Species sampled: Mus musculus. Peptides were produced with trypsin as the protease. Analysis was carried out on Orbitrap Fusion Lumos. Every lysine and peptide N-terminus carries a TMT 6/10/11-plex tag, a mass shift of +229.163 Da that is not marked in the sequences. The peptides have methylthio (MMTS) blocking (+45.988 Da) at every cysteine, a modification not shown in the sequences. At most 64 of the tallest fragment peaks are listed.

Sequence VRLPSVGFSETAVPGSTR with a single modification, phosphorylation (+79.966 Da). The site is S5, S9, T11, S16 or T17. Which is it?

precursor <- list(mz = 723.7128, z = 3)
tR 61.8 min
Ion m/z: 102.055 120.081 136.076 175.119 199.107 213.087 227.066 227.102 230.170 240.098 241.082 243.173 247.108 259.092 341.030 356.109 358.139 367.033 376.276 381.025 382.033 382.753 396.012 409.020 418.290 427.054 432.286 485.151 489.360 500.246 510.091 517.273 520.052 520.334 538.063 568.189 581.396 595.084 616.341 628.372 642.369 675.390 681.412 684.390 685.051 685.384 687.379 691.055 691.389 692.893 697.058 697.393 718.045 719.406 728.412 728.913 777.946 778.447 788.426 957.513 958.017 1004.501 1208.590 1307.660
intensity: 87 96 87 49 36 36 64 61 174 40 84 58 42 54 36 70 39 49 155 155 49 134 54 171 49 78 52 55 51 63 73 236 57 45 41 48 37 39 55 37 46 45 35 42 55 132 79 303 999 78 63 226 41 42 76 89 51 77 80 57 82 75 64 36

The modification is located at S5, i.e. VRLPS(ph)VGFSETAVPGSTR. Fits S5, not S9: y10 at 1004.501, y12 at 1208.590 and y13 at 1307.660. When tested against y8 at 788.426, y10 at 1004.501 and y12 at 1208.590, the placement at S5 holds and the placement at T11 does not. The modification must be on S5, not on S16, to fit y5 at 517.273, y7 at 687.379 and y8 at 788.426.

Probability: 99%
Ion assignments: Imm-E = 102.06 | Imm-F = 120.08 | y1 = 175.12 | tag ion = 230.17 | b2(2+) = 243.17 | b5-H3PO4(2+) = 382.75 | b6-H3PO4(2+) = 432.29 | y5-NH3 = 500.25 | y5 = 517.27 | b3-NH3 = 581.40 | y6 = 616.34 | b10-H3PO4(2+) = 642.37 | y7 = 687.38 | precursor-H3PO4(3+) = 691.06 | b11-H3PO4(2+) = 692.89 | precursor-NH3(3+) = 718.05 | b12-H3PO4(2+) = 728.41 | b12-H3PO4(2+) 13C = 728.91 | b13-H3PO4(2+) = 777.95 | b13-H3PO4(2+) 13C = 778.45 | y8 = 788.43 | y10 = 1004.50 | y12 = 1208.59 | y13 = 1307.66